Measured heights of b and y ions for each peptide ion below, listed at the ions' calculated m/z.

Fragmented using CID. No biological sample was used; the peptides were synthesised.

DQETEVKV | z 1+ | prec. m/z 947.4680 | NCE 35
345.250	17	y3
373.135	19	b3
474.292	20	y4
575.340	34	y5
603.226	47	b5
702.294	93	b6
704.383	12	y6
830.389	21	b7
832.441	100	y7

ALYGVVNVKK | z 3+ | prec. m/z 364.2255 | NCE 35
185.128	14	b2
348.192	2	b3
372.242	8	y7++
453.774	100	y8++
510.316	3	y9++
587.388	1	y5

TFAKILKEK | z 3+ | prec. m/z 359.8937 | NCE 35
147.113	2	y1
249.123	11	b2
315.713	2	y5++
379.760	2	y6++
404.250	2	y3
415.279	100	y7++
466.284	4	b8++
488.813	18	y8++
517.334	2	y4
630.419	4	y5

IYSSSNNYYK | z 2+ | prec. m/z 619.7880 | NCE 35
277.155	19	b2
310.176	3	y2
364.187	5	b3
473.239	3	y3
481.714	6	y8++
563.246	8	y9++
587.282	2	y4
701.325	5	y5
788.357	13	y6
875.389	13	y7
929.400	2	b8
962.421	100	y8
1092.463	2	b9
1125.485	6	y9

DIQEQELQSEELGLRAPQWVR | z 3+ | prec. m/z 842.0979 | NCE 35
357.177	8	b3
456.762	8	y7++
486.219	9	b4
513.304	5	y8++
541.815	18	y9++
598.357	9	y10++
614.278	6	b5
662.878	9	y11++
685.378	6	y5
727.399	14	y12++
743.321	16	b6
756.415	6	y6
770.915	56	y13++
834.944	7	y14++
856.405	8	b7
884.939	6	b15++
891.487	65	y15++
920.458	4	b16++
956.008	61	y16++
984.463	7	b8
1020.037	69	y17++
1071.495	4	b9
1084.558	100	y18++
1148.588	40	y19++
1175.587	2	b20++
1329.580	1	b11
1442.665	2	b12
1612.770	1	b14

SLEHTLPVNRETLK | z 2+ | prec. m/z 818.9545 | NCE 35
361.245	3	y3
439.243	4	b8++
467.225	10	b4
490.287	1	y4
568.273	18	b5
574.315	1	b10++
585.846	2	y10++
638.836	3	b11++
646.388	7	y5
654.375	23	y11++
681.357	27	b6
689.360	11	b12++
718.896	13	y12++
745.902	28	b13++
760.431	7	y6
775.438	5	y13++
778.409	2	b7
859.500	3	y7
877.478	2	b8
956.552	100	y8
991.521	2	b9
1069.636	27	y9
1147.622	2	b10
1170.684	23	y10
1276.664	4	b11
1307.743	2	y11
1377.712	2	b12
1490.796	3	b13

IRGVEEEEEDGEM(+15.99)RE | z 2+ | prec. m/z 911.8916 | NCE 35
426.282	2	b4
451.197	6	y3
555.325	6	b5
637.261	50	y5
684.367	6	b6
752.288	7	y6
813.410	7	b7
838.365	6	b14++
881.331	15	y7
942.453	9	b8
1010.373	4	y8
1071.495	13	b9
1139.416	3	y9
1186.522	100	b10
1268.458	3	y10
1372.586	13	b12
1553.591	3	y13